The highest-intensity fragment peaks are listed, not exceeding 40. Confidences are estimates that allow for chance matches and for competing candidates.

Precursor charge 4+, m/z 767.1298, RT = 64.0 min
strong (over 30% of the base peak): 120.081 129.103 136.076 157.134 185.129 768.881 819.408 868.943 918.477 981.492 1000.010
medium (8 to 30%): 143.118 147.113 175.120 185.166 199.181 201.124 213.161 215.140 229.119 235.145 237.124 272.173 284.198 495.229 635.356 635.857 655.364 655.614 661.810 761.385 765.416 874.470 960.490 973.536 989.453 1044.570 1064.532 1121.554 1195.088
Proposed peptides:
1. ALVETYFNEYVVADNLKDPSTEEYKK | 90%
Chemical formula: C139H209N31O47
Theoretical neutral mass: 3064.4917 Da
Error: -0.5 ppm
Explained intensity: 62%
Cleavages seen: 11 of 25
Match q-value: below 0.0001
Order not fixed by the main ion series: A1-L2, E4-Y6, A13-D18, P19-K25
Interpreted peaks: 136.076 = imm Y, 157.134 = a2, 120.081 = imm F, 868.943 = y15^2, 185.129 = b2, 918.477 = y16^2, 129.103 = y1-H2O, 1000.010 = y17^2, 819.408 = y14^2, 981.492 = y8, 201.124 = int VE-CO, 229.119 = int VE, 1121.554 = y19^2, 147.113 = y1, 1064.532 = y18^2, 1195.088 = y20^2, 185.166 = int LV-CO, 213.161 = int LV, 284.198 = b3

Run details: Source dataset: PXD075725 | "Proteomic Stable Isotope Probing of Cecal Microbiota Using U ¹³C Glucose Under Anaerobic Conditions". The protease used was trypsin. The measurements used Orbitrap Fusion Lumos as the mass spectrometer and HCD for fragmentation.